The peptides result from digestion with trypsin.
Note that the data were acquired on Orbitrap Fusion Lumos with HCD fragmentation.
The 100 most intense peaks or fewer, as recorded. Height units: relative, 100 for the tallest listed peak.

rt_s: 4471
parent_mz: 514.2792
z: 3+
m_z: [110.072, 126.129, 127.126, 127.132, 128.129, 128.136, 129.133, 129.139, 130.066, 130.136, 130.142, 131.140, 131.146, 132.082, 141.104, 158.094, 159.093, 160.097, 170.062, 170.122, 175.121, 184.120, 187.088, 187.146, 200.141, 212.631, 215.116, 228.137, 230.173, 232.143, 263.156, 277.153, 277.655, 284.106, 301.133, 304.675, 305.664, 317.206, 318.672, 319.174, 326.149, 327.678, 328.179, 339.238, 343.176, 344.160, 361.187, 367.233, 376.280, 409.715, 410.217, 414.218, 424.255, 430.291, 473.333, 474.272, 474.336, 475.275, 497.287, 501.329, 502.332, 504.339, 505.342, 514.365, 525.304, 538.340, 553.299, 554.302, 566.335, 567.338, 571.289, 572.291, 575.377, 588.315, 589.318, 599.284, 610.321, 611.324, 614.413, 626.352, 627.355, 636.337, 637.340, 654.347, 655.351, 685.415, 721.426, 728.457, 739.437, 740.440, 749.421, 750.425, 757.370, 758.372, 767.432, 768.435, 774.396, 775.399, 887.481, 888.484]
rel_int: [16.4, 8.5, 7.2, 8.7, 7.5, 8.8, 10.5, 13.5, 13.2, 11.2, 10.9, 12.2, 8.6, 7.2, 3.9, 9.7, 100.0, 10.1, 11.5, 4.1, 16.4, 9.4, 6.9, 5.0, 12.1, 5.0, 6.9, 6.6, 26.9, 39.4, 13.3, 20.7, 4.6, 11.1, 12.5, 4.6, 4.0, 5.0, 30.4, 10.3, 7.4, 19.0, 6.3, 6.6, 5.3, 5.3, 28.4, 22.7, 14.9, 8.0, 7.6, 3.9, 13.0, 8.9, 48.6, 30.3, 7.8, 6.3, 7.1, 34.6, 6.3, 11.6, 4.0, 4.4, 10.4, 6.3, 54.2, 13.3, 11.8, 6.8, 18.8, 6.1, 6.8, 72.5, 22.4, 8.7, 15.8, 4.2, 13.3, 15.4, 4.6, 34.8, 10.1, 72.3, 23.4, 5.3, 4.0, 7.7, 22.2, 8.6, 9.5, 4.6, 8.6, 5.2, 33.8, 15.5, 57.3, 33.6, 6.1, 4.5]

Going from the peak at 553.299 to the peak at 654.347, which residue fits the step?
Measured gap 101.048 versus residue mass 101.048: a match to threonine (T).

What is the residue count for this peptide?
The peptide is 11 residues long.

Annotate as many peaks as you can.
y1 at 175.12, y2 at 232.14, y3 at 361.19, y4 at 474.27, y5 at 588.32, y6 at 774.40, y7 at 887.48, b1 at 367.23, b1^2 at 184.12, b2 at 424.26, b2^2 at 212.63, b3 at 553.30, b3^2 at 277.15, b4 at 654.35, b4^2 at 327.68, b5 at 767.43, y1-NH3 at 158.09, y2-NH3 at 215.12, y3-H2O at 343.18, y3-NH3 at 344.16, y5-NH3 at 571.29, y6-NH3 at 757.37, b4-H2O at 636.34, b4-H2O^2 at 318.67, b5-H2O at 749.42, a1 at 339.24, a3 at 525.30, a4 at 626.35, a5 at 739.44, int NI-CO at 200.14, int NI at 228.14, int WN at 301.13, int LWN at 414.22, immonium H at 110.07, immonium W at 159.09, intact tag at 230.17, reporter at 126.13, reporter at 127.13, reporter at 127.13, reporter at 128.13, reporter at 128.14, reporter at 129.13, reporter at 129.14, reporter at 130.14, reporter at 130.14, reporter at 131.14, reporter at 131.15, immonium W iso1 at 160.10, b3^2 iso1 at 277.66, b4-H2O^2 iso1 at 319.17, b4^2 iso1 at 328.18, y4 iso1 at 475.28, b3 iso1 at 554.30, y5-NH3 iso1 at 572.29, y5 iso1 at 589.32, a4 iso1 at 627.36, b4-H2O iso1 at 637.34, b4 iso1 at 655.35, a5 iso1 at 740.44, b5-H2O iso1 at 750.43, y6-NH3 iso1 at 758.37, b5 iso1 at 768.44, y6 iso1 at 775.40, y7 iso1 at 888.48

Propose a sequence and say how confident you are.
(tmt)-HGETLWNIEGR (99%)
Another precursor seems to contribute: (tmt)-SIAINQPDPK(tmt) [z=3] - y1 at 376.28, b2 at 430.29, y2 at 473.33, b3 at 501.33, b4 at 614.41, y4 at 685.42, b5 at 728.46